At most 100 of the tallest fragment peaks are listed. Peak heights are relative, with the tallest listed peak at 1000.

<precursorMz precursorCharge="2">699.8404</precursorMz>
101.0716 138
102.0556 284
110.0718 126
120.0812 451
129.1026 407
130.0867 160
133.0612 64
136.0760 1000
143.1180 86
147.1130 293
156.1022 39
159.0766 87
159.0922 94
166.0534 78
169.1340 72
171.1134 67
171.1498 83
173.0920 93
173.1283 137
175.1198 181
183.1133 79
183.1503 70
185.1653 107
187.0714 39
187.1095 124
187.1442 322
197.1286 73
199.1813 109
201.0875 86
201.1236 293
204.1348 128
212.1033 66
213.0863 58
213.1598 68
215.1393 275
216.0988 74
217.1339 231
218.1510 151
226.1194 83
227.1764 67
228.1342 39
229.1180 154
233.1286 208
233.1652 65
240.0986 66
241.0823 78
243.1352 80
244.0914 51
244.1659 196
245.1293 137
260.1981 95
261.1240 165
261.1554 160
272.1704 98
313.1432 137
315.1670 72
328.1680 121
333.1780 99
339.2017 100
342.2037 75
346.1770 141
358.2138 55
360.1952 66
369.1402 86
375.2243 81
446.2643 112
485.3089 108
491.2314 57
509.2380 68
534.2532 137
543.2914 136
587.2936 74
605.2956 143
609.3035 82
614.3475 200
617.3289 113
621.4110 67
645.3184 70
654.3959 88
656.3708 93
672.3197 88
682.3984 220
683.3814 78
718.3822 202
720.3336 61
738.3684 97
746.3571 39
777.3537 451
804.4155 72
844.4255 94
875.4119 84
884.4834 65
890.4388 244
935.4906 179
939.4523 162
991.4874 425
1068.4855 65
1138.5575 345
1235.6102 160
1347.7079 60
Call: YPFTIGWNSDAK [0.99]
Modified residues: none
Formula: C66H91N15O19
Cleavages seen: 10 of 11
Source protein: Dolichyl-diphosphooligosaccharide--protein glycosyltransferase subunit 1 (SMACR_05819, A0A8S8ZKJ2)
Precursor neutral mass: 1397.666 Da
Order taken from the database: N8-S9
Marked peaks: 120.0812 imm(F), 129.1026 y1-H2O+, 130.0867 y1-NH3+, 136.0760 imm(Y), 147.1130 y1+, 159.0922 imm(W), 201.1236 y2-NH3+, 218.1510 y2+, 233.1286 a2+, 261.1240 b2+, 315.1670 y3-H2O+, 328.1680 int. PFT-H2O, 333.1780 y3+, 346.1770 int. PFT, 491.2314 b4-H2O+, 509.2380 b4+, 534.2532 y5+, 609.3035 y11-H2O++, 720.3336 y6+, 777.3537 y7+, 890.4388 y8+, 991.4874 y9+, 1138.5575 y10+, 1235.6102 y11+

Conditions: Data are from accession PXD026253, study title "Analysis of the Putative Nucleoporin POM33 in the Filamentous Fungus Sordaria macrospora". Sample origin: Sordaria macrospora. Experimental condition: material: mycelium; medium: biomalt maize medium (BMM), liquid; time: 3 days growth; extract: anti-TagRFP-T pulldown, in-gel tryptic digest. Protease: trypsin. The mass spectrometer used for acquisition was Q Exactive HF. The software merged each recognised isotope cluster into one peak at charge 1.